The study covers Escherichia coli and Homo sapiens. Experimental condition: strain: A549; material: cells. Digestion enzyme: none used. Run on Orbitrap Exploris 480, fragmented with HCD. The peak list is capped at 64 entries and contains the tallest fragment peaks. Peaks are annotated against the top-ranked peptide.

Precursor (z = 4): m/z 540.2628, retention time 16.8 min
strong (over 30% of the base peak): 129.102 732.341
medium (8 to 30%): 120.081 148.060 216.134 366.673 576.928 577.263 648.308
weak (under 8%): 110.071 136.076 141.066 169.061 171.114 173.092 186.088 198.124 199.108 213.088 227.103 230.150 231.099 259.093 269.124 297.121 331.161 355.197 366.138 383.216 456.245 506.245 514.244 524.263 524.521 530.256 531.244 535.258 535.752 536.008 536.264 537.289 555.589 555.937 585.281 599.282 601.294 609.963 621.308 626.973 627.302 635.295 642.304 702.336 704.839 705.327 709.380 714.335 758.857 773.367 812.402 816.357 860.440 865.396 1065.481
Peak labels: [(148.060, "y1 +E"), (506.245, "y4 +KTE"), (635.295, "y5 +E"), (732.341, "y6 +P"), (366.673, "y6 2+"), (860.440, "y7 +K"), (704.839, "y12 2+"), (812.402, "y14 2+ +SK"), (609.963, "y16 3+ +GF"), (648.308, "y17 3+ +D"), (216.134, "b2 +SK"), (331.161, "b3 +D"), (535.258, "b5 +GF"), (599.282, "b11 2+"), (259.093, "y2-H2O"), (714.335, "y6-H2O"), (198.124, "b2-H2O"), (199.108, "b2-NH3"), (524.263, "p-CH4SO 4+"), (536.008, "p-NH3 4+"), (355.197, "KPE internal"), (456.245, "TKPE internal"), (120.081, "immonium F"), (536.264, "p-NH3 4+ iso1")]
Peptide: SKDGFSKSM[+15.9949]VNTKPEKTEE (prob. 0.99)
Mods: oxidation on M9; Formula: C90H148N24O35S; Theoretical neutral mass: 2157.0260 Da; Error: -1.8 ppm; Matched intensity: 40%; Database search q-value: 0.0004; Source protein: Hsp90 co-chaperone Cdc37 (CDC37, Q16543); Position in protein: 120-138; Protein's organism: Homo sapiens; Order taken from the database: S1-K2, G4-F5, S6-K7, S8-N11, K16-E18